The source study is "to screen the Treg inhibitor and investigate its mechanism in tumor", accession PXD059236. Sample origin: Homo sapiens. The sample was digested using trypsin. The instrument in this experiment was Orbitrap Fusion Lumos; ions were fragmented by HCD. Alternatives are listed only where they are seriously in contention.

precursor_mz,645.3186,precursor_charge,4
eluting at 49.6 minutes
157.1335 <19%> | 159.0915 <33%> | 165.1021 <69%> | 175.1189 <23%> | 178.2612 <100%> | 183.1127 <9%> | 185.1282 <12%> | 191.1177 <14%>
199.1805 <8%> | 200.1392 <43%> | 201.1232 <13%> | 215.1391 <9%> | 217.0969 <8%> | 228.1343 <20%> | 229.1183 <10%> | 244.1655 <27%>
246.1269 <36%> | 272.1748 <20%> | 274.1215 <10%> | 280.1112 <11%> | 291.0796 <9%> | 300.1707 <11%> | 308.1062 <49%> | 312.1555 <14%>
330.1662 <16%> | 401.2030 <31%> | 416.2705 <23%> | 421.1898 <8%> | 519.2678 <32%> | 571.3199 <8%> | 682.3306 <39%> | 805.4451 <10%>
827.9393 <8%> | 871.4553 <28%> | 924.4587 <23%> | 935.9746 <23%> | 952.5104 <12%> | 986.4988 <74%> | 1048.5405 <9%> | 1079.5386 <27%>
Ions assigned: y1 175.1189, y4 519.2678, y5 682.3306, y7 924.4587, y13++ 827.9393, y14++ 871.4553, y15++ 935.9746, y16++ 986.4988, y17++ 1079.5386, b2 308.1062, b3 421.1898, a2 280.1112, Imm-W 159.0915
Best candidate: FC[Carbamidomethyl]IWTESAFRKLDELYGTWR
Reliability: almost certain
Alternative assignments: none close
Modifications: carbamidomethylation on C2; Calculated monoisotopic mass: 2577.2475 Da; Cleavages seen: 10 of 19; Protein match: Large ribosomal subunit protein uL4 (RPL4, P36578); Residues: 249-268; Organism: Homo sapiens; Neutral mass: 2577.245 Da